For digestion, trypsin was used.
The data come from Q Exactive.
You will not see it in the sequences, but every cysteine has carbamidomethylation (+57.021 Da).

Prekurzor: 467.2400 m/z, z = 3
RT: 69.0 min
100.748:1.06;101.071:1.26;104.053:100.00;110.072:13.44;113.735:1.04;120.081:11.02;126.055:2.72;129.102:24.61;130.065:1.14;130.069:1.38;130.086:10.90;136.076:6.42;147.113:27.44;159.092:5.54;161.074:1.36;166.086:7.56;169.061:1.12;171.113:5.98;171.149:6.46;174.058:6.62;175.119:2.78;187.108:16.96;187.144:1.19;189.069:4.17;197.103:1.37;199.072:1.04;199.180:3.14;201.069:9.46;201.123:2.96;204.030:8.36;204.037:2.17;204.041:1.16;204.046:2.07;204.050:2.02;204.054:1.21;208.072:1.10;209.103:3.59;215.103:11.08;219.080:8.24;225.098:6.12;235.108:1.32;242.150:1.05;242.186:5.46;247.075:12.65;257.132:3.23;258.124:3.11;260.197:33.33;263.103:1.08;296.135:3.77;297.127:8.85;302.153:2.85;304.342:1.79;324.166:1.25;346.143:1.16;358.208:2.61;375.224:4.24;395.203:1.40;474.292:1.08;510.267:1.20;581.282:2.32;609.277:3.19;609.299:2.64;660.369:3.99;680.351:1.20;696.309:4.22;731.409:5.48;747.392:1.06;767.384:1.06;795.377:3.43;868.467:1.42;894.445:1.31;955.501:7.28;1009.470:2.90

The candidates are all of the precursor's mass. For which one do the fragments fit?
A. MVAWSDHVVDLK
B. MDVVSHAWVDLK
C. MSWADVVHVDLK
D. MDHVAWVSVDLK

The answer is B. Count of matched b and y ions: 5 for A, 10 for B, 5 for C and 5 for D.

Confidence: 0.99
Annotation: {"104.053": "imm. M", "260.197": "y2", "147.113": "y1", "129.102": "y1-H2O", "187.108": "internal VS", "110.072": "imm. H", "247.075": "b2", "215.103": "internal DV", "130.086": "y1-NH3", "219.080": "a2", "955.501": "y8", "225.098": "internal SH", "159.092": "imm. W", "731.409": "y6", "242.186": "y2-H2O", "375.224": "y3", "660.369": "y5", "296.135": "internal SHA", "209.103": "internal HA", "258.124": "internal AW", "868.467": "y7", "395.203": "internal VSHA", "197.103": "internal SH-CO", "324.166": "internal VSH", "346.143": "b3", "474.292": "y4"}